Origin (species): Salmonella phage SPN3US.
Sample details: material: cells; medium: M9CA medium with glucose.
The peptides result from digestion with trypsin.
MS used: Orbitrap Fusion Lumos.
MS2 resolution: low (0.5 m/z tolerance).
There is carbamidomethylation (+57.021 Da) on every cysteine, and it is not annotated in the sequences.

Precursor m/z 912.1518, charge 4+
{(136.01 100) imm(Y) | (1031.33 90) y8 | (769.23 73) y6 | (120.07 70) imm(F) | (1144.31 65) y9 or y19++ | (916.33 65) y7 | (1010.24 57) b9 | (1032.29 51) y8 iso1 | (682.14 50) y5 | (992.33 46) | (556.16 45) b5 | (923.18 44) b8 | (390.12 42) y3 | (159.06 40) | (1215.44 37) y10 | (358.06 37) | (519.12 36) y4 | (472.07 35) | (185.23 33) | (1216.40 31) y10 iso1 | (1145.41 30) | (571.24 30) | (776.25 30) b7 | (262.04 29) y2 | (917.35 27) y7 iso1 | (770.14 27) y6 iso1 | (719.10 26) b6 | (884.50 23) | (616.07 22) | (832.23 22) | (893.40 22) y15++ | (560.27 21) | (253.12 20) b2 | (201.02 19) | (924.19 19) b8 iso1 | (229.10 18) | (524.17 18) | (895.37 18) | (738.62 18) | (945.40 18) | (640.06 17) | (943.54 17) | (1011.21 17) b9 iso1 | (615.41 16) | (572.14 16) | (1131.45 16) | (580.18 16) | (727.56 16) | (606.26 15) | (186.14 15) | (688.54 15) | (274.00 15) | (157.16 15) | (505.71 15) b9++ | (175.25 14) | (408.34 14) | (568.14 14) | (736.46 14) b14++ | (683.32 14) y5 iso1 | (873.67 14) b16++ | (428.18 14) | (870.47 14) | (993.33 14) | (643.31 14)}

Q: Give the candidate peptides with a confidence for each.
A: HDTSDYGFSYGAGLQFNPMENVALDFSYEQSR
ID confidence: 99%

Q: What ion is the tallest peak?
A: m/z 136.01 is labelled imm(Y), which refers to the immonium ion of tyrosine.

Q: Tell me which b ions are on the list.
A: b2, b5, b6, b7, b8, b9, b14 and b16.

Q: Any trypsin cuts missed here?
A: None present.

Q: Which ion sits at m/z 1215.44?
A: You are looking at y10 at m/z 1215.44, which corresponds to the last 10 residues (ALDFSYEQSR), charge 1+.